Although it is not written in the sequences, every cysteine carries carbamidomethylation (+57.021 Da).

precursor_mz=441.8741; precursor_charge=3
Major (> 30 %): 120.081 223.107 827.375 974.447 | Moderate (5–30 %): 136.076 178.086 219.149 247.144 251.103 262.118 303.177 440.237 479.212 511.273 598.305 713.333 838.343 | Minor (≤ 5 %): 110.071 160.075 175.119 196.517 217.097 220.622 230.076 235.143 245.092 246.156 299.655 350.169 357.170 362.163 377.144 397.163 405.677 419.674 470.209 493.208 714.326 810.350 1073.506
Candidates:
* SYVFNDSAHGAR (prob. 99%)
Chemical formula: C57H82N18O19; Calculated mass: 1322.6004 Da; Intensity explained: 93%; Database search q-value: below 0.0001; Source protein: O-acetylhomoserine aminocarboxypropyltransferase (SMACR_02379, A0A8S8ZSU4); Species: Sordaria macrospora; Observed mass: 1322.600 Da; Residues the ladder does not order: S1-Y2
Identified fragments: imm. H 110.071; imm. F 120.081; imm. Y 136.076; y1+ 175.119; internal-VF-CO 219.149; y4++ 220.622; a2+ 223.107; internal-ND 230.076; y2+ 246.156; internal-VF 247.144; b2+ 251.103; internal-FN 262.118; y6++ 299.655; y3+ 303.177; b3+ 350.169; y7++ 357.170; internal-FND 377.144; y8-NH3++ 405.677; y4+ 440.237; y9-NH3++ 479.212; y5+ 511.273; y6+ 598.305; y7+ 713.333; y8-NH3+ 810.350; y8+ 827.375; y9+ 974.447; y10+ 1073.506

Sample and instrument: Sample organism: Sordaria macrospora. Conditions of this sample: strain: R19027 (wild type); genotype: wild type; genome: PRJNA391581; material: mycelium; time: 7 days; medium: BMM liquid medium; method: trypsin digestion, pH 8. The digesting enzyme was trypsin.